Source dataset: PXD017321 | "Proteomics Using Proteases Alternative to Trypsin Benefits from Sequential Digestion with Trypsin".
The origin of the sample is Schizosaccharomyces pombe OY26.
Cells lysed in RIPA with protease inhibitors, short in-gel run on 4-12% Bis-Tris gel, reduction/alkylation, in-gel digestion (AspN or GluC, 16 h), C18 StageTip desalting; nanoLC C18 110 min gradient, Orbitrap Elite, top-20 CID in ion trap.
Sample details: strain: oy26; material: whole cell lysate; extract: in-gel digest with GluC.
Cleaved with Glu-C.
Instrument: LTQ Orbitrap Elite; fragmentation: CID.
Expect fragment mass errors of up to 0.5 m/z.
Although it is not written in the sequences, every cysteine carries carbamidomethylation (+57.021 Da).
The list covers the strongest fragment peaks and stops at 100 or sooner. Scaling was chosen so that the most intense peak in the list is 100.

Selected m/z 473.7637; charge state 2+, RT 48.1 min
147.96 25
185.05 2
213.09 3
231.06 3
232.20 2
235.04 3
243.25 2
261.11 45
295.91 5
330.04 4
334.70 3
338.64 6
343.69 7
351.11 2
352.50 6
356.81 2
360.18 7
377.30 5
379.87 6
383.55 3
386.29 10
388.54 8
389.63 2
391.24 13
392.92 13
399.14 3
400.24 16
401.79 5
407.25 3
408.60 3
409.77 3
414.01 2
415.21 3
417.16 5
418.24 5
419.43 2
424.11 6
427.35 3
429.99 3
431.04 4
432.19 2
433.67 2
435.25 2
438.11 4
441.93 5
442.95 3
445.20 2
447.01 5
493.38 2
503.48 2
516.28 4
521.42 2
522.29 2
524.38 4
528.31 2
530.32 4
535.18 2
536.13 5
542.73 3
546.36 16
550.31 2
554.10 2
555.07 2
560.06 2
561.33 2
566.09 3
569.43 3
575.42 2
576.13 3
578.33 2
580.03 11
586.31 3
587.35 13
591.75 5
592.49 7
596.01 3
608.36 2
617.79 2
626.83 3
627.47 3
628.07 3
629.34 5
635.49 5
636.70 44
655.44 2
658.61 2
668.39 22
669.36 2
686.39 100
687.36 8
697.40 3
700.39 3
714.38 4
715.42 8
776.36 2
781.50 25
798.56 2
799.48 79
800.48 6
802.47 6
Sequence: SGSGKVAVIE
ID confidence: near certain, 99%
Competing matches: nothing close
Elemental formula: C40H71N11O15
Monoisotopic mass: 945.5131 Da
Precursor error: -0.3 ppm
Intensity explained: 55%
Protein's organism: Schizosaccharomyces pombe
Measured neutral mass: 945.513 Da
Fragment ions: y1 = 147.96; y2 = 261.11; y3 = 360.18; b9-H2O++ = 391.24; y8-H2O++ = 392.92; b5-NH3 or b9++ = 400.24; b5 = 417.16; b6 = 516.28; y5 = 530.32; b7 = 587.35; b8-H2O = 668.39; b8 = 686.39; b8 isotope = 687.36; y7-H2O = 697.40; y7 = 715.42; b9-H2O = 781.50; b9 = 799.48; b9 isotope = 800.48; y8 = 802.47